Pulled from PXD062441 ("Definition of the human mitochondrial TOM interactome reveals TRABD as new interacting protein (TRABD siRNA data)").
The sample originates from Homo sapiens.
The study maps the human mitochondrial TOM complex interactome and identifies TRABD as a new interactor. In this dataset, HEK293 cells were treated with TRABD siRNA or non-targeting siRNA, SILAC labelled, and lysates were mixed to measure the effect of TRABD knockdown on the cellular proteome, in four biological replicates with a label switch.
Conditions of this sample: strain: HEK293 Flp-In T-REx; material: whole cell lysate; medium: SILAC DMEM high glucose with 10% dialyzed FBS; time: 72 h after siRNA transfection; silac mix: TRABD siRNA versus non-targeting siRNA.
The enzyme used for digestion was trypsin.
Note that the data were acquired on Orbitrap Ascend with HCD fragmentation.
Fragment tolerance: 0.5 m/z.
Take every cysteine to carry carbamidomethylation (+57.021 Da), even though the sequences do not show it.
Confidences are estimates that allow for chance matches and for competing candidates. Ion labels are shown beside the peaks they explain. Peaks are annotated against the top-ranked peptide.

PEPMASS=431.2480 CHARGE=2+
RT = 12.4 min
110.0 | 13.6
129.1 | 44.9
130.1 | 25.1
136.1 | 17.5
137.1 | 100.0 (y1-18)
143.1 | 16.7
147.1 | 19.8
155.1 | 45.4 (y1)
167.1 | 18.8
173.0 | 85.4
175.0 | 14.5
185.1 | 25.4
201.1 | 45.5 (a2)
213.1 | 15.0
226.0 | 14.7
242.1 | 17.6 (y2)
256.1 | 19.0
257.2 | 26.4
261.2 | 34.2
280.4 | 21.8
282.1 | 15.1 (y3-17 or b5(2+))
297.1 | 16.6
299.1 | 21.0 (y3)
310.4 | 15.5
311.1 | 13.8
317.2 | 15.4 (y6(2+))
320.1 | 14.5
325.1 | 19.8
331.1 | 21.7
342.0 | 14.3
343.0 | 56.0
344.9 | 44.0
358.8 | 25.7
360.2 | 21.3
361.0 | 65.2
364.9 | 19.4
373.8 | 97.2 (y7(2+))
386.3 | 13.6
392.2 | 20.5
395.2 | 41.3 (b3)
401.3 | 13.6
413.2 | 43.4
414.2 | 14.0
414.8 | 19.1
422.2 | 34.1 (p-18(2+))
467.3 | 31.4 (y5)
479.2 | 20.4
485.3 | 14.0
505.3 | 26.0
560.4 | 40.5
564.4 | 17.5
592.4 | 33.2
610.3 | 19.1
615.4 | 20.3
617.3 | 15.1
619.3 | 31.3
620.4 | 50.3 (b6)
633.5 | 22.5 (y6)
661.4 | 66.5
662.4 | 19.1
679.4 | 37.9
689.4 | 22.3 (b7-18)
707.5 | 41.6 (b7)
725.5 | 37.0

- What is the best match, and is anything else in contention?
  1. DLR(+10)PAGSK(+8) [secure]